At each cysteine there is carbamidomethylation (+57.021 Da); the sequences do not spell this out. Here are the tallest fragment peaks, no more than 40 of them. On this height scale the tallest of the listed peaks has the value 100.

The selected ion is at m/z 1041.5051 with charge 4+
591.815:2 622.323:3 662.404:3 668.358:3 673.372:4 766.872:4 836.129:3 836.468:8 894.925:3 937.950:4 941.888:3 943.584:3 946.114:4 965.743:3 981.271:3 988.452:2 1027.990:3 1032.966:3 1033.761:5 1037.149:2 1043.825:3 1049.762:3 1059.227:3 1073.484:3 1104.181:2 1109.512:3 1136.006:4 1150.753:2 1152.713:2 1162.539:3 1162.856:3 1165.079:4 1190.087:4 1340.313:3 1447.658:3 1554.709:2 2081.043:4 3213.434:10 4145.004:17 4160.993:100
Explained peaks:
  662.404 y6+
  836.468 y8+
  946.114 y26+++
  1554.709 y29++
  937.950 y35++++
  591.815 b10++
  988.452 b27+++
  3213.434 b29+
  1109.512 b30+++
  1027.990 b19-H2O++
Suggested sequence: VQWKVDNALQSGN(deam)SQESVTEQDSKDSTYSLSSTLTLSK as its M+1 isotope [low]; alternatively VQWKVDNALQSGNSQ(deam)ESVTEQDSKDSTYSLSSTLTLSK as its M+1 isotope [very low]
Measured neutral mass: 4161.991 Da (M+1 peak)

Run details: Proteolysis: trypsin. Analysis was carried out on Q Exactive.